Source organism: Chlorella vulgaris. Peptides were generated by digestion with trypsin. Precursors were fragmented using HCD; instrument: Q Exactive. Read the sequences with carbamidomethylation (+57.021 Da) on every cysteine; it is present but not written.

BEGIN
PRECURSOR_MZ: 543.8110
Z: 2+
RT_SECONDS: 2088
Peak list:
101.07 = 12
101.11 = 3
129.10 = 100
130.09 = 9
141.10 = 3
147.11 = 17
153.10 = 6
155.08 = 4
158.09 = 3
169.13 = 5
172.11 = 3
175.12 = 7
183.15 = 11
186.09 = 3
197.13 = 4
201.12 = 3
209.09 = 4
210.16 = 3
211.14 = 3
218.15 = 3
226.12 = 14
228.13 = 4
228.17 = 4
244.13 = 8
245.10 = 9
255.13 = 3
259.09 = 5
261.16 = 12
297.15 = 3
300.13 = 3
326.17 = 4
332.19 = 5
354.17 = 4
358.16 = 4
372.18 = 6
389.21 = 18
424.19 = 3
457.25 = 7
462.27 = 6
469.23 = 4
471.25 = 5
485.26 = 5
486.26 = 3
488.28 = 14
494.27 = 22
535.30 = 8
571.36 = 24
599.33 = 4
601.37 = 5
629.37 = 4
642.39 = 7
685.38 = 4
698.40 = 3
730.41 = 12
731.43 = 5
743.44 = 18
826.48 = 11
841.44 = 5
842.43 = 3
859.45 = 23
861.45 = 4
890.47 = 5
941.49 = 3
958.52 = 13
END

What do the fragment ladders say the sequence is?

The precursor m/z of 543.8110 at charge 2+ translates to a neutral mass of 1085.607 Da.

y series | from C-terminus | start H2O + H+ (19.018):
y1 147.11: +128.09 = K
y2 261.16: +114.05 = N
y3 332.19: +71.03 = A
y4 389.21: +57.02 = G
y5 488.28: +99.07 = V
y6 601.37: +113.09 = L/I
y7 730.41: +129.04 = E
y8 859.45: +129.04 = E
y9 958.52: +99.07 = V
Difference between MH+ and the last y ion: 128.09 = K

b fragments, read from the N-terminus, starting with one proton (1.007):
b2 228.17: +227.16 = a gap that fits K + V (order open)
b4 486.26: +258.09 = perhaps E + E
b5 599.33: +113.07 = L/I
b6 698.40: +99.07 = V
b(n) 826.48: +128.08 = perhaps K
What remains between the final b ion and the whole peptide (MH+, less water)? 242.12 = a gap that fits E + L/I, or K + N (order open)

Record: peptide KVEEIVGANK, matched; mass 1085.608 Da, calculated. Note that the steps do not separate L from I.

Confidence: 99%
Assignments:
m/z 129.10: y1-H2O
m/z 859.45: y8
m/z 389.21: y4
m/z 147.11: y1
m/z 488.28: y5
m/z 958.52: y9
m/z 261.16: y2
m/z 730.41: y7
m/z 826.48: b8
m/z 130.09: y1-NH3
m/z 244.13: y2-NH3
m/z 535.30: parent-NH3^2
m/z 372.18: internal EEI
m/z 601.37: y6
m/z 471.25: y5-NH3
m/z 841.44: y8-H2O
m/z 332.19: y3
m/z 358.16: internal VEE
m/z 354.17: internal EEI-H2O
m/z 228.13: internal VGA
m/z 469.23: b4-NH3
m/z 228.17: b2
m/z 599.33: b5
m/z 211.14: b2-NH3
m/z 101.11: a1
m/z 698.40: b6
m/z 941.49: y9-NH3
m/z 210.16: b2-H2O
m/z 842.43: y8-NH3
m/z 486.26: b4